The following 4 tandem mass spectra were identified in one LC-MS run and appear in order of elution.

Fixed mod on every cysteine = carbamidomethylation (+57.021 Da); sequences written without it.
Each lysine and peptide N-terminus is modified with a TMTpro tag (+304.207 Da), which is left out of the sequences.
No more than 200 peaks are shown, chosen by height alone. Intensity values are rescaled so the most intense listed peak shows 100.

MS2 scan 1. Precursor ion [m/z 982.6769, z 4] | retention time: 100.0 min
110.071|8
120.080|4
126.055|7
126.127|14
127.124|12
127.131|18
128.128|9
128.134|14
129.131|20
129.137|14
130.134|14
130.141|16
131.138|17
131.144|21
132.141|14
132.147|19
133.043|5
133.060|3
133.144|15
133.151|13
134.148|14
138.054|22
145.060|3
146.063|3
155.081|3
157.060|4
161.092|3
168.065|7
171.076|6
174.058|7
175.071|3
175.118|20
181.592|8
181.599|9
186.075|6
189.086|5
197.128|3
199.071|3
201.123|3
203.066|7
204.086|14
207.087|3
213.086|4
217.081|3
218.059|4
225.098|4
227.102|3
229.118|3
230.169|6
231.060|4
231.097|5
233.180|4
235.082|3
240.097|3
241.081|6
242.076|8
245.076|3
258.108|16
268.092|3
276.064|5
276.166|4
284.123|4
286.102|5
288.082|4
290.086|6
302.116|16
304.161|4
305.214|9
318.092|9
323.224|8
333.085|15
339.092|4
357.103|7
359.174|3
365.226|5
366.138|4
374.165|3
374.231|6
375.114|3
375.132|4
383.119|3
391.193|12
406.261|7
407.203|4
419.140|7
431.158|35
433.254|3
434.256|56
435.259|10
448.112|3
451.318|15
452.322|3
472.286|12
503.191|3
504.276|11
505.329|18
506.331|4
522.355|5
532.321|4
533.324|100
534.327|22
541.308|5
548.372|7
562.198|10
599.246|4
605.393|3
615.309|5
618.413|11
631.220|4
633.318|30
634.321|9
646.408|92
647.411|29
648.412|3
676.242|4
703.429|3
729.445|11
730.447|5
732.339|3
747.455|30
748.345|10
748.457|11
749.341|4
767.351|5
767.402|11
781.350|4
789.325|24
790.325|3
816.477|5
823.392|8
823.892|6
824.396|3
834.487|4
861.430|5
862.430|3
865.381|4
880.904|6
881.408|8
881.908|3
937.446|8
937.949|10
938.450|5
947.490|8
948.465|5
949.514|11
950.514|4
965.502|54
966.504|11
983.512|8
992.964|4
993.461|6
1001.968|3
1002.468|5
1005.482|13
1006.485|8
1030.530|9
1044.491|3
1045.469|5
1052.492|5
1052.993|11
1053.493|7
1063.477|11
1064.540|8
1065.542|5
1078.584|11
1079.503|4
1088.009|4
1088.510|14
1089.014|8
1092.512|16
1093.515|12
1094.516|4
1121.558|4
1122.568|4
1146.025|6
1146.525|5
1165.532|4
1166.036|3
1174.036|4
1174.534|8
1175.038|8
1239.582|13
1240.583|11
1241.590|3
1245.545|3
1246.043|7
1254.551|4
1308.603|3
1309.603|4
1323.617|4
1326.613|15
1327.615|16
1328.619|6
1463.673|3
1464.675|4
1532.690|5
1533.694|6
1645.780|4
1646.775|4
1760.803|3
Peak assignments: b2 533.324 | b3 646.408 | b1 434.256 | b4 747.455 | y5 633.318 | b3 13C 647.411 | b2 13C 534.327 | reporter 131.144 | reporter 129.131 | y1 175.118 | reporter 132.147 | reporter 127.131 | a2 505.329 | reporter 131.138 | reporter 130.141 | y10 1092.512 | y12 13C 1327.615 | y12 1326.613 | reporter 133.144 | internal-DCG 333.085 | reporter 130.134 | reporter 134.148 | reporter 126.127 | reporter 128.134 | reporter 129.137 | reporter 132.141 | y11 1239.582 | reporter 133.151 | y9 1005.482 | y3 391.193 | y10 13C 1093.515 | reporter 127.124 | b6 949.514 | y11 13C 1240.583 | y19-H3PO4(2+) 13C 1052.993 | y4 504.276 | b4 13C 748.457 | a3 618.413 | b4-H2O 729.445 | y6 748.345 | y17-H3PO4(2+) 13C 937.949 | b1 13C 435.259 | tag ion 305.214 | y5 13C 634.321 | reporter 128.128 | internal-SDD 318.092 | y22-H3PO4(2+) 13C 1174.534 | y16-H3PO4(2+) 13C 881.408 | y17-H3PO4(2+) 937.446 | b7 1064.540 | y9 13C 1006.485 | y15-H3PO4(2+) 823.392 | imm(H) 110.071 | y22-H3PO4(2+) 13C2 1175.038 | y19-H3PO4(2+) 13C2 1053.493 | internal-SD 203.066 | a1 406.261 | internal-TSDD 419.140 | y15-H3PO4(2+) 13C 823.892 | y16-H3PO4(2+) 880.904 | y12 13C2 1328.619 | y14-H3PO4 13C 1533.694 | internal-TS-H2O 171.076 | imm(C(cam)) 133.043 | y17-H3PO4(2+) 13C2 938.450 | y5-H2O 615.309 | internal-DC 276.064 | y8 948.465 | y19-H3PO4(2+) 1052.492 | y7 861.430 | internal-TE 231.097 | b5-H2O 816.477 | y18-H3PO4(2+) 13C 1002.468 | y14-H3PO4 1532.690 | internal-TS 189.086 | b7 13C 1065.542 | b4-H2O 13C 730.447 | b10 1323.617 | y20-H3PO4(2+) 1088.009 | y15-H3PO4 1645.780 | y13 13C 1464.675 | internal-TE-H2O 213.086 | a2 13C 506.331 | internal-CG 218.059 | b8 13C 1122.568 | internal-DDG 288.082 | y2 304.161 | b8 1121.558 | internal-HS 225.098 | b5 834.487 | imm(F) 120.080 | y15-H3PO4 13C 1646.775 | y10 13C2 1094.516 | b6 13C 950.514 | y12-H2O 13C 1309.603 | internal-DD 231.060 | y22-H3PO4(2+) 1174.036 | y12-H2O 1308.603 | internal-SD-CO 175.071 | internal-TS-CO 161.092 | internal-DCGD 448.112 | y15-H3PO4(2+) 13C2 824.396 | y13 1463.673 | b3 13C2 648.412 | y11 13C2 1241.590 | internal-SDDG 375.114 | internal-GS 145.060 | y16-H3PO4 1760.803 | internal-DE 245.076 | internal-LD 229.118 | y13(2+) 732.339 | internal-SE 217.081 | internal-HS-H2O 207.087 | y18-H3PO4(2+) 1001.968 | y16-H3PO4(2+) 13C2 881.908 | internal-SL 201.123 | internal-SE-H2O 199.071 | y7 13C 862.430 | y3-NH3 374.165
Ranking: {"EVITSDDGSDCGDATELDIS[Phospho]HSFSGSLDELSER": 0.98}

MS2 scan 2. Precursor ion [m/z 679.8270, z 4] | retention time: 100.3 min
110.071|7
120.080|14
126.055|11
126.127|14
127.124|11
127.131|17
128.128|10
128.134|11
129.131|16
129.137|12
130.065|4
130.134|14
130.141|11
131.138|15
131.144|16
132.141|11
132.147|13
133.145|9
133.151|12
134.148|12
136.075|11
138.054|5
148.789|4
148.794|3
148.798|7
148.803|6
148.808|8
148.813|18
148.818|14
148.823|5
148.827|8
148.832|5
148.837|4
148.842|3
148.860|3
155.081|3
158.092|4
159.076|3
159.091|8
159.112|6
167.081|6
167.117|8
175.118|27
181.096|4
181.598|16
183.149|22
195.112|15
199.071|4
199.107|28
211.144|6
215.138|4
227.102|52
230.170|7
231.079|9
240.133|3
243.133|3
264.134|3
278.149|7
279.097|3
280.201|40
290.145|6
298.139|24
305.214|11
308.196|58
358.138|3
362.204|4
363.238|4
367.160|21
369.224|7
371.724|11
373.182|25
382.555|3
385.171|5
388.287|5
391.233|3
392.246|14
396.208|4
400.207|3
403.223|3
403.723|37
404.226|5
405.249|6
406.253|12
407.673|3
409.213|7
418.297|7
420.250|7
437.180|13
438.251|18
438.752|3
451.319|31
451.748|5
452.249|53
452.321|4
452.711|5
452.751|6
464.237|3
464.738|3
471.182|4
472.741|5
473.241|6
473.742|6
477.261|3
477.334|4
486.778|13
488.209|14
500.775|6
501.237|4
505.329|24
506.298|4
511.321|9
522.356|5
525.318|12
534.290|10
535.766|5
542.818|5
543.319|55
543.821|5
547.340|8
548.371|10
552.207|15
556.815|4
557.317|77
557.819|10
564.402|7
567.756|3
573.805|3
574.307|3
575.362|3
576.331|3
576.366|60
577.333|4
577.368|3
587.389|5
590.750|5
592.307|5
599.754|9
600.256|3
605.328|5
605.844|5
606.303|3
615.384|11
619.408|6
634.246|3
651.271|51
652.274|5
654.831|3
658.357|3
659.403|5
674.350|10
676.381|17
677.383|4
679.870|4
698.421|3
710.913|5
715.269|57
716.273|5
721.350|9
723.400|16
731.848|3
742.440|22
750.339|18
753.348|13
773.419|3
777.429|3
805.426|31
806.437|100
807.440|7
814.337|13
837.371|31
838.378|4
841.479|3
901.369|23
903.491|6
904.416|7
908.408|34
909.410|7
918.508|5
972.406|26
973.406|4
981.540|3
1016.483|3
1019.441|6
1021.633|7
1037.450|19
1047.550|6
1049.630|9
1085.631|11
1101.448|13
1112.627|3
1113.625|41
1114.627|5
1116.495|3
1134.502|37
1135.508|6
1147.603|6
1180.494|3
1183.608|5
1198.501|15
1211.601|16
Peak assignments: b5-H3PO4 806.437 | b3 576.366 | internal-PPL 308.196 | y5 715.269 | y5-CH4SO 651.271 | b8-H3PO4 1113.625 | y10-CH4SO 1134.502 | y8-CH4SO 908.408 | y7-CH4SO 837.371 | y1 175.118 | y8 972.406 | y3-CH4SO 373.182 | b2 505.329 | internal-PEA 298.139 | y7 901.369 | y9-CH4SO 1037.450 | y6-CH4SO 750.339 | reporter 127.131 | reporter 129.131 | b8 1211.601 | reporter 131.144 | b4 723.400 | y4 552.207 | reporter 131.138 | y10 1198.501 | y4-CH4SO 488.209 | b1 392.246 | reporter 126.127 | reporter 130.134 | y3 437.180 | y6 814.337 | y9 1101.448 | reporter 132.147 | y13(2+) 753.348 | reporter 134.148 | reporter 133.151 | reporter 129.137 | internal-PPLPPL 615.384 | imm(Y) 136.075 | reporter 127.124 | reporter 132.141 | reporter 128.134 | reporter 130.141 | tag ion 305.214 | internal-PPLPE 534.290 | reporter 128.128 | a3 548.371 | reporter 133.145 | y10(2+) 599.754 | y13-CH4SO(2+) 721.350 | b5-H3PO4 13C 807.440 | y8-CH4SO 13C 909.410 | b5 904.416 | y10-CH4SO 13C 1135.508 | b6-H3PO4 903.491 | y2 290.145 | internal-PPLP 405.249 | b8-CH4SO 1147.603 | internal-PPLPEA 605.328 | b4-CH4SO 659.403 | y10-H2O(2+) 590.750 | b8-H3PO4 13C 1114.627 | y5-CH4SO 13C 652.274 | y5 13C 716.273 | internal-PEAS 385.171 | a8 1183.608 | y8 13C 973.406 | y7-CH4SO 13C 838.378 | a2 477.334 | y1-NH3 158.092 | b3 13C 577.368 | y6(2+) 407.673 | y10-H2O 1180.494 | y10-CH4SO(2+) 567.756 | y5(2+) 358.138 | y10(2+) 13C 600.256
Ranking: {"SLAM[Oxidation]T[Phospho]PPLPPLPEASVYDM[Oxidation]DR": 0.99}

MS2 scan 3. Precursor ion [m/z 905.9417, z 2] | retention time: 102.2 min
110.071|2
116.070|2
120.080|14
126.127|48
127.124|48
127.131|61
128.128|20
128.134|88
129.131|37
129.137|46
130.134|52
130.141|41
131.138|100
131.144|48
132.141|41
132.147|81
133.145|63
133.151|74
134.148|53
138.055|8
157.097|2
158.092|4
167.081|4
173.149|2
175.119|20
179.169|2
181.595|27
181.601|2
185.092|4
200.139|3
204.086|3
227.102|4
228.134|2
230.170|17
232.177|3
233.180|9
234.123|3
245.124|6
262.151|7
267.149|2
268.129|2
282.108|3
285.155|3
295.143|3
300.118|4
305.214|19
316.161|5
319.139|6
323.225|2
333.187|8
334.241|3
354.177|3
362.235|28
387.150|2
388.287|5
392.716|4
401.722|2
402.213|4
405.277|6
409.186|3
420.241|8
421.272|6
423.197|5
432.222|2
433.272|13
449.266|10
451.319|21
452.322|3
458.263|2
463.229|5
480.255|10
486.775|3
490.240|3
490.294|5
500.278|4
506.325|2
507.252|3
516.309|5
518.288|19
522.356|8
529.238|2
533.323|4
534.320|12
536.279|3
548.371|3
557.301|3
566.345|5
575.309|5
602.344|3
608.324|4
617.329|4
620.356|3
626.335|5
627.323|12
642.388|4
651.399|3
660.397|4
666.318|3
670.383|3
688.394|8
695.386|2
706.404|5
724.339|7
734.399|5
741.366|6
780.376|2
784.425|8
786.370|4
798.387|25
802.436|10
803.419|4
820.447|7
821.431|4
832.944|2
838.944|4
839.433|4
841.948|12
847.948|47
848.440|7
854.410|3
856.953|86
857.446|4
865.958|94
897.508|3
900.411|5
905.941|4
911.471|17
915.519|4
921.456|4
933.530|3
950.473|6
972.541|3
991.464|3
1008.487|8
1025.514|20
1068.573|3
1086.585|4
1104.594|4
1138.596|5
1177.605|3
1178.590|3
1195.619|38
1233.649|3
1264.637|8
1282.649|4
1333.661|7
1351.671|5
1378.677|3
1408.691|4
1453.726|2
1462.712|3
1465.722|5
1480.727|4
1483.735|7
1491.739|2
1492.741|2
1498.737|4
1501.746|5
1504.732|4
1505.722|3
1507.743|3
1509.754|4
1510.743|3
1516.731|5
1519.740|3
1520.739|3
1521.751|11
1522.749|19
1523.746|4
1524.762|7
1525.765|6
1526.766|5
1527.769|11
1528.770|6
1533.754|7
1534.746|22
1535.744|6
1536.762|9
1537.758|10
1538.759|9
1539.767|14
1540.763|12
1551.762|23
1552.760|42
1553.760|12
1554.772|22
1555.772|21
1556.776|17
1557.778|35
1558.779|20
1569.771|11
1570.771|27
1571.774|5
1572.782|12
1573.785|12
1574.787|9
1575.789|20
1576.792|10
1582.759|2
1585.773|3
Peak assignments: reporter 131.138 | reporter 128.134 | precursor-H3PO4(2+) 856.953 | reporter 132.147 | reporter 133.151 | reporter 133.145 | reporter 127.131 | reporter 134.148 | reporter 130.134 | reporter 131.144 | reporter 127.124 | reporter 126.127 | reporter 129.137 | reporter 132.141 | reporter 130.141 | y11 1195.619 | reporter 129.131 | b1 362.235 | y7 798.387 | y1 175.119 | reporter 128.128 | y9 1025.514 | b3-H3PO4 518.288 | tag ion 305.214 | y8 911.471 | imm(F) 120.080 | y5 627.323 | y4 480.255 | b2 449.266 | b6-H3PO4 802.436 | y3 333.187 | y9-NH3 1008.487 | b5-H3PO4 688.394 | y12-H3PO4 1264.637 | y6-NH3 724.339 | y2 262.151 | a2 421.272 | y6 741.366 | internal-GNF 319.139 | y2-NH3 245.124 | b4-H3PO4 575.309 | y4-NH3 463.229 | y10 1138.596 | y13-H3PO4 1351.671 | y3-NH3 316.161 | b6 900.411 | y1-NH3 158.092 | b7-H3PO4 915.519 | precursor(2+) 905.941 | b9-H3PO4 1086.585 | b5 786.370 | internal-GLN 285.155 | a1 334.241 | y11-H2O 1177.605 | y11-NH3 1178.590 | b10-H3PO4 1233.649 | internal-NFF 409.186 | b8-H3PO4 972.541 | internal-LGNF 432.222 | y7-H2O 780.376
Ranking: {"GSS[Phospho]GLNLGNFFASR": 0.98}

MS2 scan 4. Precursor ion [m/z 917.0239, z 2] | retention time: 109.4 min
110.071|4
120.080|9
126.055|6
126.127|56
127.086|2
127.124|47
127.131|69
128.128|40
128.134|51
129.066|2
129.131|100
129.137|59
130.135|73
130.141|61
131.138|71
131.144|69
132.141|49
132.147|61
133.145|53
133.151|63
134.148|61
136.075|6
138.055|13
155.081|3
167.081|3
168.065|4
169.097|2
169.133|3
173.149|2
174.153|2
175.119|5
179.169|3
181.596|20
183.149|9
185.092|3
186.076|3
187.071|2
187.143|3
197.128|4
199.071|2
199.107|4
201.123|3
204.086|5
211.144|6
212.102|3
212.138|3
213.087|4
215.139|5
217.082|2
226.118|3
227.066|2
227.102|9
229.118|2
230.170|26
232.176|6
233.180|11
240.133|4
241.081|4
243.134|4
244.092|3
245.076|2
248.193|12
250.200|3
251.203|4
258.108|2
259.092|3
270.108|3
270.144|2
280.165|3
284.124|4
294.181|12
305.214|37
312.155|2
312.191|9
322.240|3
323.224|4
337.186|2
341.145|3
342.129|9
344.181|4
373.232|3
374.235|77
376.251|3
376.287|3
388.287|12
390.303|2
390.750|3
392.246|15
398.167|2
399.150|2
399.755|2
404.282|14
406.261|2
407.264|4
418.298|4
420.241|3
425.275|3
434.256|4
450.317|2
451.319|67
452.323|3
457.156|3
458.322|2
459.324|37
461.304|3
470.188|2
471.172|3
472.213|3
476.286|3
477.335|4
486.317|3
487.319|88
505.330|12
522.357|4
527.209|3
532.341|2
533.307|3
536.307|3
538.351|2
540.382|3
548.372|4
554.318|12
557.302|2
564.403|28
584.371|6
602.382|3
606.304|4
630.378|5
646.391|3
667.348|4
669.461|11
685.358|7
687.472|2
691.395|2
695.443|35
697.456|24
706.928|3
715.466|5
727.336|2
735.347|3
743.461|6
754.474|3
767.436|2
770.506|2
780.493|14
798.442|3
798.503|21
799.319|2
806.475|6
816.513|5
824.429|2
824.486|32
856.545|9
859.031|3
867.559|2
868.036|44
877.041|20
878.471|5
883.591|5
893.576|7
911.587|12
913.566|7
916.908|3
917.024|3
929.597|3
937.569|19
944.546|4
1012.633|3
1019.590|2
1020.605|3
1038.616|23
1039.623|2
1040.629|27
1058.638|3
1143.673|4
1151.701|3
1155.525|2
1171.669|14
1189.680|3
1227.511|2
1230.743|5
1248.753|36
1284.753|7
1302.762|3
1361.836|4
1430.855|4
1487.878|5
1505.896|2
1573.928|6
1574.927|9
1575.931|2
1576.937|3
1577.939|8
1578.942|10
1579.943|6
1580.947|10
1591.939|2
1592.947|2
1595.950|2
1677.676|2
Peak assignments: reporter 129.131 | b2-H3PO4 487.319 | reporter 130.135 | reporter 131.138 | reporter 131.144 | reporter 127.131 | y1 451.319 | reporter 133.151 | reporter 130.141 | reporter 134.148 | reporter 132.147 | reporter 129.137 | reporter 126.127 | reporter 133.145 | reporter 128.134 | reporter 132.141 | reporter 127.124 | precursor-H3PO4(2+) 868.036 | reporter 128.128 | tag ion 305.214 | y8 1248.753 | y3 695.443 | y4 824.486 | y2 564.403 | b7-H3PO4 1040.629 | b4-H3PO4 697.456 | y6 1038.616 | b5-H3PO4 798.503 | y5 937.569 | b8-H3PO4 1171.669 | b6-H3PO4 911.587 | internal-PITIE 554.318 | internal-PIT-H2O 294.181 | internal-LP-CO 183.149 | internal-PIT 312.191 | internal-PITIEM 685.358 | b9-H3PO4 1284.753 | internal-LP 211.144 | b3-H3PO4 584.371 | y4-H2O 806.475 | y8-H2O 1230.743 | internal-IT 215.139 | b5-H2O 878.471 | internal-IE 243.134 | internal-TIE 344.181 | y9 1361.836 | internal-IT-H2O 197.128 | internal-LPIT 425.275 | precursor(2+) 917.024 | y7 1151.701 | y1 13C 452.323 | y6-H2O 1020.605 | b1 472.213 | internal-IT-CO 187.143 | y6 13C 1039.623 | a2 557.302
Ranking: {"S[Phospho]LPITIEMLK": 0.99}

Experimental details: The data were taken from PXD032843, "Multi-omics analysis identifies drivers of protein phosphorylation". The material is from Mus musculus. Protein digestion was performed with trypsin. Dissociation method: HCD.